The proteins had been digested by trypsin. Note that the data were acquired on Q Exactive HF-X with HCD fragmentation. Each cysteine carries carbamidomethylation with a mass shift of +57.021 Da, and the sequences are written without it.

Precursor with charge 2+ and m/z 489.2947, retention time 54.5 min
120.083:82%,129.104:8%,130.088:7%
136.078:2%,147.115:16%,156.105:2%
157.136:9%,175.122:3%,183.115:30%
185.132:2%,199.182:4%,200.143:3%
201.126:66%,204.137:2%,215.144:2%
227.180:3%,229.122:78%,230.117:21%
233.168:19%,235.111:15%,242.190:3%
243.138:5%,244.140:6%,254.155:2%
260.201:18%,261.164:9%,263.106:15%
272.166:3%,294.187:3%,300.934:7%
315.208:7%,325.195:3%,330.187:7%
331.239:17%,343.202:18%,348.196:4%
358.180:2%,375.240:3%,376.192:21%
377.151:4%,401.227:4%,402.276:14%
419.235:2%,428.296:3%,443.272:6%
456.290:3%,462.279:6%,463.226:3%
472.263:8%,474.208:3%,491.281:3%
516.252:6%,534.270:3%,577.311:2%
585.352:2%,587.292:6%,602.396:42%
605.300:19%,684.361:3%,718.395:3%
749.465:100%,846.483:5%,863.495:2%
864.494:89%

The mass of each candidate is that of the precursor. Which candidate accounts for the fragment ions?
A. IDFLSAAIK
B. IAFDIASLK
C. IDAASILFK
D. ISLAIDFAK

The peptide is IDFLSAAIK (A). How many b and y ions does each candidate match? 9 for A, 4 for B, 4 for C and 3 for D.

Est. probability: 99%
Peaks accounted for: 120.083 [immonium F]; 129.104 [y1-H2O]; 130.088 [y1-NH3]; 147.115 [y1]; 157.136 [internal AI-CO]; 185.132 [internal AI]; 201.126 [a2]; 229.122 [b2]; 230.117 [internal SAA]; 233.168 [internal FL-CO]; 235.111 [internal DF-CO]; 242.190 [y2-H2O]; 254.155 [internal LSA-H2O]; 260.201 [y2]; 261.164 [internal FL]; 263.106 [internal DF]; 272.166 [internal LSA]; 331.239 [y3]; 343.202 [internal LSAA]; 348.196 [a3]; 358.180 [b3-H2O]; 375.240 [y7++]; 376.192 [b3]; 402.276 [y4]; 419.235 [internal FLSA]; 463.226 [internal DFLS]; 602.396 [y6]; 749.465 [y7]; 846.483 [y8-H2O]; 864.494 [y8]